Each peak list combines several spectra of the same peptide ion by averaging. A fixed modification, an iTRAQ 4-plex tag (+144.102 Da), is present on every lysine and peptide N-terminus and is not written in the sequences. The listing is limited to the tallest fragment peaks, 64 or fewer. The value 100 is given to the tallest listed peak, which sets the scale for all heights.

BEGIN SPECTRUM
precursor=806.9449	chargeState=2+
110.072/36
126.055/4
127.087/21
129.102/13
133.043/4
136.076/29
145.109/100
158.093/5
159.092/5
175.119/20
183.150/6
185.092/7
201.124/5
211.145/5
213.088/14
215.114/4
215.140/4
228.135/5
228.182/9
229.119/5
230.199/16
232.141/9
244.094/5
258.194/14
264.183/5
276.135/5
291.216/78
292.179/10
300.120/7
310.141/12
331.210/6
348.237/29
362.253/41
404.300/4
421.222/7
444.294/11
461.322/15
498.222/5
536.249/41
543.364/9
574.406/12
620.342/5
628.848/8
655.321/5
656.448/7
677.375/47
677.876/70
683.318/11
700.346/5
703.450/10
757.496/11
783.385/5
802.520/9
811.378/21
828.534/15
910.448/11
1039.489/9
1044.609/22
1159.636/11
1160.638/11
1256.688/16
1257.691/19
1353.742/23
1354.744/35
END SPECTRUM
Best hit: FEDFQVELVAK
Conf.: 99%
Modified residues: only the fixed ones
Elemental formula: C70[13C]6H117N15[15N]2O21
Explained intensity: 39%
Cleavages seen: 10 of 10
Residues the ladder does not order: none
Fragment assignments:
| m/z | ion |
|---|---|
| 145.109 | whole tag |
| 291.216 | y1 |
| 536.249 | b3 |
| 362.253 | y2 |
| 811.378 | b5 |
| 461.322 | y3 |
| 574.406 | y4 |
| 683.318 | b4 |
| 910.448 | b6 |
| 444.294 | y3-NH3 |
| 703.450 | y5 |
| 292.179 | b1 |
| 802.520 | y6 |
| 1039.489 | b7 |
| 421.222 | b2 |
| 783.385 | a5 |
| 655.321 | a4 |
| 264.183 | a1 |

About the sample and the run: The analysed material came from Plasmodium falciparum. Fragmentation was done with HCD.